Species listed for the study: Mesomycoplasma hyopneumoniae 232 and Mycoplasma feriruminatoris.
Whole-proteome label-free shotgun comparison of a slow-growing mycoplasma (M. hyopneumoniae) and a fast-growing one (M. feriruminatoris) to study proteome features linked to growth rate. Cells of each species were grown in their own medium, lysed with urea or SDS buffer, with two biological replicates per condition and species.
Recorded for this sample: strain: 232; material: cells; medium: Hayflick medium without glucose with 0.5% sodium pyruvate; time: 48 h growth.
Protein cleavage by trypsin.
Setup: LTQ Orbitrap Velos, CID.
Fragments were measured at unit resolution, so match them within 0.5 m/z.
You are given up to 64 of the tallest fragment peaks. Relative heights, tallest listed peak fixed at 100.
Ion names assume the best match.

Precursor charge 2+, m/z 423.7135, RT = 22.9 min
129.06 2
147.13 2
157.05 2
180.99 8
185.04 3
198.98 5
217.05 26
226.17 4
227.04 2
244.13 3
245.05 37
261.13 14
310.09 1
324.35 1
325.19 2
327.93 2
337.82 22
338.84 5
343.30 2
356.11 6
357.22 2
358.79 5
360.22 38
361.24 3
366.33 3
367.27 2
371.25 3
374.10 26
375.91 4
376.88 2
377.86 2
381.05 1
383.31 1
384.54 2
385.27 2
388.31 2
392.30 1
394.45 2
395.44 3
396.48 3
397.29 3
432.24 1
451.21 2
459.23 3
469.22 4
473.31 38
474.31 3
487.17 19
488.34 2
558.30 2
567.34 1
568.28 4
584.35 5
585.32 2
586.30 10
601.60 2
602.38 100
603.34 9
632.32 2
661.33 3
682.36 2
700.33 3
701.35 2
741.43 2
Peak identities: y5+ = 602.38, y4+ = 473.31, y3+ = 360.22, b2+ = 245.05, b3+ = 374.10, a2+ = 217.05, b4+ = 487.17, y2+ = 261.13, b5+ = 586.30, y5+ isotope = 603.34, b3-H2O+ = 356.11, y5-H2O+ = 584.35, b4-H2O+ = 469.22, b5-H2O+ = 568.28, y3+ isotope = 361.24, y2-NH3+ = 244.13, y4+ isotope = 474.31, b6+ = 700.33, y6++ = 366.33, a4+ = 459.23, y1+ = 147.13, b4+ isotope = 488.34
Suggested sequence: DEEIVNK
Probability correct: 0.99
Lower-ranked matches: none
Modifications: none
Molecular formula: C35H59N9O15
Calculated monoisotopic mass: 845.4131 Da
Error: -0.7 ppm
Share of listed intensity explained: 75%
Bonds covered: 6 of 6
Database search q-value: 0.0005
Protein: Trigger factor (tig, Q601G9)
Position in protein: 429-435
Precursor neutral mass: 845.412 Da